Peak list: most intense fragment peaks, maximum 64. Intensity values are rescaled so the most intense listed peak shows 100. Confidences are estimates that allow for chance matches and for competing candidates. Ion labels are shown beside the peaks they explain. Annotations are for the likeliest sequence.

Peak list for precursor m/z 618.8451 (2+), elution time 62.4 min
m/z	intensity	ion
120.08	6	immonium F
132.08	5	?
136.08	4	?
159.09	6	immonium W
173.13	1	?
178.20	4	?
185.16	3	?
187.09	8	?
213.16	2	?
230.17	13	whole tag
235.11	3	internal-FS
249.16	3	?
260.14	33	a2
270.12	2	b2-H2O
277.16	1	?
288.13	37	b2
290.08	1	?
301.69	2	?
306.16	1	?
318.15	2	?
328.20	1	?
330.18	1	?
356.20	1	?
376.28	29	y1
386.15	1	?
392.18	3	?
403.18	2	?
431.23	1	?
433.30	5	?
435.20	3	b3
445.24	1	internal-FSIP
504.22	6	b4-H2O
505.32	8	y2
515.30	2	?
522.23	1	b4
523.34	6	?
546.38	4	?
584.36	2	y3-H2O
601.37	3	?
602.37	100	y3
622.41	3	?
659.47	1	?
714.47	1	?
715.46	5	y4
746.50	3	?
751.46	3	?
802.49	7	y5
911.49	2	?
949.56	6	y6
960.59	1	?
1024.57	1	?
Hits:
#1 TWFSIPEK(+229.16), probability 99%
Modifications: a TMT 6/10/11-plex tag on K8
Elemental formula: C57[13C]4H90N11[15N]O15
Error: +0.3 ppm
Explained intensity: 76%
Bond coverage: 6 of 7
Protein: Dihydrofolate reductase (Dhfr, P00375)
Residues: 57-64
Species: Mus musculus

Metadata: The sample is from Mus musculus. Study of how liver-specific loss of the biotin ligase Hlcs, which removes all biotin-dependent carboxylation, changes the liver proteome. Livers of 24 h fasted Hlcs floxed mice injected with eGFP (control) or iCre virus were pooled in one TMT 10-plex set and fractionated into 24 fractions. Experimental condition: run type: fraction series; material: liver; genotype: Hlcs floxed; time: 24 h fasted; tmt mix: eGFP-injected control and iCre-injected Hlcs liver knockout; fraction: 6. Protease: trypsin. The measurements used Orbitrap Fusion Lumos as the mass spectrometer and HCD for fragmentation.